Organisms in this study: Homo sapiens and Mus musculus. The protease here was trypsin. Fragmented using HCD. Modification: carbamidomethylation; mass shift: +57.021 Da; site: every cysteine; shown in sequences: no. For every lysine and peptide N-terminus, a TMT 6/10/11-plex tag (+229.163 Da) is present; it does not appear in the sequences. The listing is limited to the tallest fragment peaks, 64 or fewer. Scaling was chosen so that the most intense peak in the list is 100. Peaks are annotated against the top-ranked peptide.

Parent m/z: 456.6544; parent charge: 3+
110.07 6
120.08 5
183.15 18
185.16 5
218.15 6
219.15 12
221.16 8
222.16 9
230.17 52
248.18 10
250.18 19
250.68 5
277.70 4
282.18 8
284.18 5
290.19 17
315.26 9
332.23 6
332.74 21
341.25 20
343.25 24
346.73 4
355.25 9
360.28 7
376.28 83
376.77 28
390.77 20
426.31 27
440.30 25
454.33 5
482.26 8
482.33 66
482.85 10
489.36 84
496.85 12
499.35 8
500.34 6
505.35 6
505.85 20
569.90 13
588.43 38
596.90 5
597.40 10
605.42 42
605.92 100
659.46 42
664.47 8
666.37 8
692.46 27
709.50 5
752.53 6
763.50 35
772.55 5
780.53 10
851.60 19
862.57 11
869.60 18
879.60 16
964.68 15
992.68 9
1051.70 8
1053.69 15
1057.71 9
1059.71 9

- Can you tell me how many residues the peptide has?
  8 residues.

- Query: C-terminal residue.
  Lysine, symbol K.

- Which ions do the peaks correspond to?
  376.28 = y1, 489.36 = y2, 588.43 = y3, 659.46 = y4, 772.55 = y5, 869.60 = y6, 343.25 = b1, 499.35 = b2, 250.18 = b2²⁺, 709.50 = b4, 355.25 = b4²⁺, 780.53 = b5, 390.77 = b5²⁺, 879.60 = b6, 440.30 = b6²⁺, 992.68 = b7, 496.85 = b7²⁺, 482.33 = b2-NH3, 290.19 = b3-NH3²⁺, 692.46 = b4-NH3, 346.73 = b4-NH3²⁺, 763.50 = b5-NH3, 862.57 = b6-NH3, 315.26 = a1, 752.53 = a5, 851.60 = a6, 282.18 = int. PIA, 230.17 = cleaved tag

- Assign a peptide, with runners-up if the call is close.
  {"LRPIAVIK": "secure"}

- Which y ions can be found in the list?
  y1, y2, y3, y4, y5 and y6.

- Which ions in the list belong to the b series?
  b1, b2, b4, b5, b6 and b7.